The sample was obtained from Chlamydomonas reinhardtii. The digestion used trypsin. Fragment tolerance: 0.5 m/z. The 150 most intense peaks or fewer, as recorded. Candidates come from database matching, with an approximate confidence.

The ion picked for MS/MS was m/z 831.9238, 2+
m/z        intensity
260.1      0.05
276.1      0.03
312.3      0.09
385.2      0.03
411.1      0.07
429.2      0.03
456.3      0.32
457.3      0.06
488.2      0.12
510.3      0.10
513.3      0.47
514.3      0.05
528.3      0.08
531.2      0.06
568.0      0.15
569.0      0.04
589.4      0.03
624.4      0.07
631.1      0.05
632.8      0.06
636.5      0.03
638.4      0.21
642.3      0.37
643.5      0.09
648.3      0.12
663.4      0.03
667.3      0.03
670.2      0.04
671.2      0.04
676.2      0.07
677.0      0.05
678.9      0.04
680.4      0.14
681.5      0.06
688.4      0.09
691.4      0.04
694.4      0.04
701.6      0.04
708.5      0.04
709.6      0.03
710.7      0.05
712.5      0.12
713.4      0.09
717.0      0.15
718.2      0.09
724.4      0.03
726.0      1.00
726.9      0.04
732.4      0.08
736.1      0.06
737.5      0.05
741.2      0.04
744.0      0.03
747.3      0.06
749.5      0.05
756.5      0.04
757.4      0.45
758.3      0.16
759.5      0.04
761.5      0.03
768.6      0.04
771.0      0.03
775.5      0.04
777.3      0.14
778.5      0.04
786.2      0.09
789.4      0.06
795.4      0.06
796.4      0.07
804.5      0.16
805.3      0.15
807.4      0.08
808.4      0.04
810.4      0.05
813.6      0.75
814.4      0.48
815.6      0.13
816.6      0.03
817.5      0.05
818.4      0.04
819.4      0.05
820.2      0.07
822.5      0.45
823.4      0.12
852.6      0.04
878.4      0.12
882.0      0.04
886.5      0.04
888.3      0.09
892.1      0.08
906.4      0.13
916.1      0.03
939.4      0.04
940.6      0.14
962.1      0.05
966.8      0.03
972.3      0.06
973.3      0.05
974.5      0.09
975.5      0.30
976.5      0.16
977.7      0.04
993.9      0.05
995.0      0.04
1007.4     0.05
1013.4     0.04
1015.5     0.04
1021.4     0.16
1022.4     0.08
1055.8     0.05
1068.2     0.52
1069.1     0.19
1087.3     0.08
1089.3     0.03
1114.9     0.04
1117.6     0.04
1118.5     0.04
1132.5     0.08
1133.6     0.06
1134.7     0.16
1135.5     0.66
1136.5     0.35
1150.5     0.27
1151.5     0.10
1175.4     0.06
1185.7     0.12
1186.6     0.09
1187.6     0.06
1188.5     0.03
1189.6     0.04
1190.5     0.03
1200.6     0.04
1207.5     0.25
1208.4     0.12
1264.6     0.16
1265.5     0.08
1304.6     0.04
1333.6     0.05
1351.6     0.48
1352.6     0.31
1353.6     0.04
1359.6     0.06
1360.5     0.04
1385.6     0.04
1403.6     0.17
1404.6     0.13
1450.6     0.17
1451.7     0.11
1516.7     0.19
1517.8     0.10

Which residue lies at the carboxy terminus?
Lysine [K].

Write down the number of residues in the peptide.
15 amino acid residues.

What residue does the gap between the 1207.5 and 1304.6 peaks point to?
gap=97.1; residue=proline (P); residue mass=97.1

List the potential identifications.
LVVSEC[Carbamidomethyl]FADEGPVLK, near certain

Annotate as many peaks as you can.
260.1 (y2) | 312.3 (b3) | 456.3 (y4) | 457.3 (y4 iso1) | 488.2 (y9 2+) | 510.3 (b5-H2O) | 513.3 (y5) | 514.3 (y5 iso1) | 528.3 (b5) | 624.4 (y6-H2O) | 642.3 (y6) | 643.5 (y6 iso1) | 670.2 (b6-H2O) | 688.4 (b6) | 726.0 (y13 2+) | 757.4 (y7) | 758.3 (y7 iso1) | 810.4 (y8-H2O) | 822.5 (parent-H2O 2+) | 878.4 (a8) | 888.3 (b8-H2O) | 906.4 (b8) | 975.5 (y9) | 976.5 (y9 iso1) | 1021.4 (b9) | 1022.4 (b9 iso1) | 1118.5 (y10-NH3) | 1132.5 (b10-H2O) | 1133.6 (b10-H2O iso1) | 1135.5 (y10) | 1136.5 (y10 iso1) | 1150.5 (b10) | 1151.5 (b10 iso1) | 1189.6 (b11-H2O) | 1190.5 (b11-H2O iso1) | 1207.5 (b11) | 1208.4 (b11 iso1) | 1264.6 (y11) | 1265.5 (y11 iso1) | 1304.6 (b12) | 1333.6 (y12-H2O) | 1351.6 (y12) | 1352.6 (y12 iso1) | 1385.6 (b13-H2O) | 1403.6 (b13) | 1404.6 (b13 iso1) | 1450.6 (y13) | 1451.7 (y13 iso1) | 1516.7 (b14) | 1517.8 (b14 iso1)

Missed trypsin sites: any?
None.

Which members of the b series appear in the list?
b3, b5, b6, b8, b9, b10, b11, b12, b13 and b14.

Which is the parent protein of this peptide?
Large ribosomal subunit protein uL22c (ERY2, Q84U21), residues 132 to 146.